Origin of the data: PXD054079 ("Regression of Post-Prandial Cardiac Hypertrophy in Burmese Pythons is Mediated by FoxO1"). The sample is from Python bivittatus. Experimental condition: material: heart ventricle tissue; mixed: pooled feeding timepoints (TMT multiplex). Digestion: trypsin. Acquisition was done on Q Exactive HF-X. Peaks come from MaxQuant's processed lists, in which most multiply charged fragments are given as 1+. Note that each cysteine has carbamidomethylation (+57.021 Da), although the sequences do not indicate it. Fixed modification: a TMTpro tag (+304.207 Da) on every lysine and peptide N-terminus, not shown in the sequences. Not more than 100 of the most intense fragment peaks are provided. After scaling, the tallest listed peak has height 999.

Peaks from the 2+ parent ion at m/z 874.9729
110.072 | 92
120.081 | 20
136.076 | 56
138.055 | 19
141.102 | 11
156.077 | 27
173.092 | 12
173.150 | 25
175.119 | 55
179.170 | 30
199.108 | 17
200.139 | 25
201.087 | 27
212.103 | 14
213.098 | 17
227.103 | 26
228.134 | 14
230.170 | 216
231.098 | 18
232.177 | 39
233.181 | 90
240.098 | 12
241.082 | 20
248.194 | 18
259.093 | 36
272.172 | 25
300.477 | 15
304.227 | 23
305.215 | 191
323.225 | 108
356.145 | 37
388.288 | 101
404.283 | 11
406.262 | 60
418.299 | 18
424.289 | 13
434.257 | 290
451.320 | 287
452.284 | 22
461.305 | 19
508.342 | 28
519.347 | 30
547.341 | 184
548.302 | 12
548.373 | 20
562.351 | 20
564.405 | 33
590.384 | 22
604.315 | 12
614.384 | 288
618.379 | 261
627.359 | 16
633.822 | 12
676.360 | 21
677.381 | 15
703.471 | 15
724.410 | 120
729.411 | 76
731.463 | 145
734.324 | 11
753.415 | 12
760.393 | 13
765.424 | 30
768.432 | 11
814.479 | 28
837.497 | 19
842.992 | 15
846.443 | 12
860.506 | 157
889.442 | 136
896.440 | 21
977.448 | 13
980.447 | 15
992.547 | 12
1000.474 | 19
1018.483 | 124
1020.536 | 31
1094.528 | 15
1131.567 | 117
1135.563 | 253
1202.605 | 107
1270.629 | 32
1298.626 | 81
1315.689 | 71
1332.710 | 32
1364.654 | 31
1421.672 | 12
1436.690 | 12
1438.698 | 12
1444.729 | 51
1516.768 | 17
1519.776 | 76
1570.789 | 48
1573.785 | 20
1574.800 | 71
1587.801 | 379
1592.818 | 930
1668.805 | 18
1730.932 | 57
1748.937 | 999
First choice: ELALECDYK, probability 0.99
Mass error: +0.0 ppm | Bonds covered: 8 of 8 | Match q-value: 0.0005 | Protein: Atypical kinase COQ8A, mitochondrial (COQ8A, A0A9F2WD58) | Protein's organism: Python bivittatus | Neutral mass: 1747.931 Da
Annotated peaks:
- 136.076: imm(Y)
- 305.215: intact tag
- 406.262: a1
- 434.257: b1
- 451.320: y1
- 519.347: a2
- 547.341: b2
- 590.384: a3
- 614.384: y2
- 618.379: b3
- 703.471: a4
- 729.411: y3
- 731.463: b4
- 860.506: b5
- 889.442: y4
- 992.547: a6
- 1000.474: y5-H2O
- 1018.483: y5
- 1020.536: b6
- 1131.567: y6
- 1135.563: b7
- 1202.605: y7
- 1270.629: a8
- 1298.626: b8
- 1315.689: y8
- 1748.937: precursor